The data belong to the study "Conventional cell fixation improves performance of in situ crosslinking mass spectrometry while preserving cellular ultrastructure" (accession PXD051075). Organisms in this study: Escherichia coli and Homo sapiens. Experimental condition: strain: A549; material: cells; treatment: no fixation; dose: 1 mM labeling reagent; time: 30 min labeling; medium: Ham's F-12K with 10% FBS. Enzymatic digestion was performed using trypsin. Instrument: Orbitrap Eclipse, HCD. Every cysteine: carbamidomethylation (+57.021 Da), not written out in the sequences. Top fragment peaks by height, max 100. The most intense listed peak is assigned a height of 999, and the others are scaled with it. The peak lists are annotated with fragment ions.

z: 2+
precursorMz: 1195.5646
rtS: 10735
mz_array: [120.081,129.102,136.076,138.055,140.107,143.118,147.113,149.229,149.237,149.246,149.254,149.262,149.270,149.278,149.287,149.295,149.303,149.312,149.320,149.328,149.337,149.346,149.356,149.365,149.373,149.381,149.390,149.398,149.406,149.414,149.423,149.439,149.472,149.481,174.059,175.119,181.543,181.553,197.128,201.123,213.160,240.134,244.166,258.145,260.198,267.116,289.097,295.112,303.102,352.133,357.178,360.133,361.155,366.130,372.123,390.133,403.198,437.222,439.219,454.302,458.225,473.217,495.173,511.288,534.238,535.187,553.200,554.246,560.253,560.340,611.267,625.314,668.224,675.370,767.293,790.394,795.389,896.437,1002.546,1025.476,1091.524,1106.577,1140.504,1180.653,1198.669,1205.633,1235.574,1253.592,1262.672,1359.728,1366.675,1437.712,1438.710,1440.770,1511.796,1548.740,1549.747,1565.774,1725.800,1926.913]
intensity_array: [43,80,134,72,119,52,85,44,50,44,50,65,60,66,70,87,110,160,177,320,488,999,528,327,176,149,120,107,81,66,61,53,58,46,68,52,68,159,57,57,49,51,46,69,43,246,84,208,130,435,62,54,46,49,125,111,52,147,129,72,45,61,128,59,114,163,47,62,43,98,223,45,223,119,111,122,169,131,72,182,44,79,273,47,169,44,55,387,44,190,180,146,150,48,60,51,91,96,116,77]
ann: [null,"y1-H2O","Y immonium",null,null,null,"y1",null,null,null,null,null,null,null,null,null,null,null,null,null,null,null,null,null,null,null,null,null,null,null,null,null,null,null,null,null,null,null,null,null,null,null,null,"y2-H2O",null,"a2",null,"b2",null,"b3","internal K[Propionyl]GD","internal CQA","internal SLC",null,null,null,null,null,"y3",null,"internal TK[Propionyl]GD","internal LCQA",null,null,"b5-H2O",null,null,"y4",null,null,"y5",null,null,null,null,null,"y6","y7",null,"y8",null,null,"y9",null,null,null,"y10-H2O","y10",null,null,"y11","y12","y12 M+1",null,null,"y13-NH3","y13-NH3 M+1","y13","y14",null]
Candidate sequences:
1. MYGISLCQAILDETK[Propionyl]GDYEK | 0.90
Modifications: propionylation on K15 | Molecular formula: C104H164N24O36S2 | Monoisotopic mass: 2389.1182 Da | Precursor error: -1.5 ppm | Bonds covered: 15 of 19 | Residues whose order the peaks leave open: M1-Y2, I4-L6, Y18-E19